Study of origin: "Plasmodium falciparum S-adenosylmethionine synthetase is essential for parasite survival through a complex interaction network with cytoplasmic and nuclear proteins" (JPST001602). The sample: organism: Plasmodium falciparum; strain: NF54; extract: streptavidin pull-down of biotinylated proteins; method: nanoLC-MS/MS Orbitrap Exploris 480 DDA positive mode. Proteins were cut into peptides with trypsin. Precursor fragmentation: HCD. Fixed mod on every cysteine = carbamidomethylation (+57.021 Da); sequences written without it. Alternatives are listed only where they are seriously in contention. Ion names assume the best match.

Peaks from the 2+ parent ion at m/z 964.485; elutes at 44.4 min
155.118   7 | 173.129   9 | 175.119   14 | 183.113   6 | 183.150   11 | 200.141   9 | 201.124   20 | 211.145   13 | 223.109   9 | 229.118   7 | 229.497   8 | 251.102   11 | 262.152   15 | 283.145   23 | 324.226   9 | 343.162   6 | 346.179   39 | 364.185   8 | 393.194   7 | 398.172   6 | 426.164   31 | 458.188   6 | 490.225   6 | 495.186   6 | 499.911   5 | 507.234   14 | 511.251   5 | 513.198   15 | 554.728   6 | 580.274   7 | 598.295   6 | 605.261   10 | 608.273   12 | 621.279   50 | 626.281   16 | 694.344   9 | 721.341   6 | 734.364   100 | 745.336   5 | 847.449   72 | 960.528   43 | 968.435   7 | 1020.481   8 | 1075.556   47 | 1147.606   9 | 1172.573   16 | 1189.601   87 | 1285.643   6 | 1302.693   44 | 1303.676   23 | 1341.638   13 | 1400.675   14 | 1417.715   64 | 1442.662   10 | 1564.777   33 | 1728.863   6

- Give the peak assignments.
  175.119	y1 +R
262.152	y2 +S
393.194	y3 +M
507.234	y4 +N
621.279	y5 +N
734.364	y6 +L
847.449	y7 +I
960.528	y8 +L
1075.556	y9 +D
1189.601	y10 +N
1302.693	y11 +L
1417.715	y12 +D
1564.777	y13 +F
201.124	b2 +LS
364.185	b3 +Y
511.251	b4 +F
626.281	b5 +D
968.435	b8 +LND
1172.573	y10-NH3
1285.643	y11-NH3
1400.675	y12-NH3
183.113	b2-H2O
346.179	b3-H2O
608.273	b5-H2O
173.129	a2
223.109	int(SY-CO)
229.118	int(DL)
251.102	int(SY)
343.162	int(DLN)
398.172	int(SYF)
426.164	int(YFD)
458.188	int(DLND)
513.198	int(SYFD)

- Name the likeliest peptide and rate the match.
  LSYFDLNDLILNNMSR - secure

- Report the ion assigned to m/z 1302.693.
  The annotation at m/z 1302.693 is y11, which stands for the last 11 residues (LNDLILNNMSR), charge 1+.

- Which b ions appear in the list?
  b2, b3, b4, b5 and b8.